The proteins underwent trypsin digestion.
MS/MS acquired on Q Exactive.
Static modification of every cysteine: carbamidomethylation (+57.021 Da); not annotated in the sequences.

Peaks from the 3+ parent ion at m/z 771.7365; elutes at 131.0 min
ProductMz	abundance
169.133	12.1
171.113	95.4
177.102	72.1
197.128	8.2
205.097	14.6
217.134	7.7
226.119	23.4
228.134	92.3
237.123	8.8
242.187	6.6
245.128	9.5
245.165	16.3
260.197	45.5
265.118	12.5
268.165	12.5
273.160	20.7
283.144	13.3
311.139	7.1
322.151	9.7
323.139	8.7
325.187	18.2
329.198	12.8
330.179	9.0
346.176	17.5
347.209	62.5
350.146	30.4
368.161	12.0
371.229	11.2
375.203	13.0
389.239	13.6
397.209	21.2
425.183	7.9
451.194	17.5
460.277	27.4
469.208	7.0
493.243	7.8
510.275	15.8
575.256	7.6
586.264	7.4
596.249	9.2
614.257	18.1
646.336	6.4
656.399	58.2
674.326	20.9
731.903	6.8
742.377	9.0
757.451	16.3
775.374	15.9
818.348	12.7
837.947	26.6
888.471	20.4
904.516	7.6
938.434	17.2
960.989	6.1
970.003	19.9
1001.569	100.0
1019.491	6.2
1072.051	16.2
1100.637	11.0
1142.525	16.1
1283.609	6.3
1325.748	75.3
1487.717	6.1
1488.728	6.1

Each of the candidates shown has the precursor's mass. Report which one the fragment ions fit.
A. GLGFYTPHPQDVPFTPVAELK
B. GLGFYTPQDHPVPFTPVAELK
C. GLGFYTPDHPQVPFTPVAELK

Pick C, GLGFYTPDHPQVPFTPVAELK. b and y ions with a match: 15 for A, 15 for B and 17 for C.

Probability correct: 0.99
Interpreted peaks: 1001.57 -> y9; 171.11 -> b2; 228.13 -> b3; 1325.75 -> y12; 177.10 -> internal-GF-28; 347.21 -> a4; 656.40 -> y6; 260.20 -> y2; 350.15 -> internal-PDH; 460.28 -> y4; 837.95 -> y15^2+; 226.12 -> internal-PQ; 397.21 -> internal-PVAE; 674.33 -> internal-PDHPQV; 888.47 -> y16^2+; 970.00 -> y17^2+; 325.19 -> internal-PQV; 346.18 -> internal-PFT; 451.19 -> internal-TPDH; 757.45 -> y7; 1072.05 -> y19^2+; 205.10 -> internal-GF; 389.24 -> y3; 283.14 -> internal-FY-28; 375.20 -> b4; 268.17 -> internal-PVA; 265.12 -> internal-YT; 169.13 -> internal-VP-28; 368.16 -> internal-GFY; 371.23 -> y3-18; 1100.64 -> y10; 245.13 -> internal-PF; 237.12 -> internal-YT-28; 197.13 -> internal-VP; 217.13 -> internal-PF-28; 575.26 -> internal-PDHPQ; 904.52 -> y8; 311.14 -> internal-FY; 469.21 -> internal-GFYT; 731.90 -> y13^2+; 242.19 -> y2-18; 960.99 -> y17-18^2+